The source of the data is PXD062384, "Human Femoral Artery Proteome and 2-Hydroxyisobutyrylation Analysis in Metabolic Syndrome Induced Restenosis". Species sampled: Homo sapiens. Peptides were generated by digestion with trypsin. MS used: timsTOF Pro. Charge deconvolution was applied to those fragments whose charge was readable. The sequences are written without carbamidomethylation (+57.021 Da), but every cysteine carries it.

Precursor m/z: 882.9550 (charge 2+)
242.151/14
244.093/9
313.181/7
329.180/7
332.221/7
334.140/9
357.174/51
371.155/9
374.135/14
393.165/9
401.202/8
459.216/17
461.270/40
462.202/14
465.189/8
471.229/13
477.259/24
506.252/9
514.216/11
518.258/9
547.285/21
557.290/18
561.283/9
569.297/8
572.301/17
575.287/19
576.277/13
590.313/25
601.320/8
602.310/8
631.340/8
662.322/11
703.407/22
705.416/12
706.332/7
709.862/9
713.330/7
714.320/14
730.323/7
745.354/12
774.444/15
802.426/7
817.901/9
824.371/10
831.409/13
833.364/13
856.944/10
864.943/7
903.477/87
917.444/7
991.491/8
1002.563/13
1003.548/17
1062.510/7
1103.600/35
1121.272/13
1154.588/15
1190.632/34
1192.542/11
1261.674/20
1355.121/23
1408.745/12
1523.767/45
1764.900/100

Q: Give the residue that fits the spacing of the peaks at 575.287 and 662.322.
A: The match is serine (S): gap 87.035, residue mass 87.032.

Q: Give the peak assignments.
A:
242.151	b2
244.093	internal QD
329.180	a3
334.140	internal DFA
357.174	b3
401.202	internal TVEA
461.270	y4
462.202	internal QDFA
572.301	y5-H2O
575.287	b5
590.313	y5
631.340	y12++
662.322	b6
703.407	y6
745.354	b7-H2O
774.444	y7
817.901	y15-NH3++
903.477	y8
991.491	b9
1002.563	y9
1062.510	b10
1103.600	y10
1190.632	y11
1261.674	y12
1408.745	y13
1523.767	y14

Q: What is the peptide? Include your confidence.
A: LQDFASTVEALEEGKK
Confidence in the match: high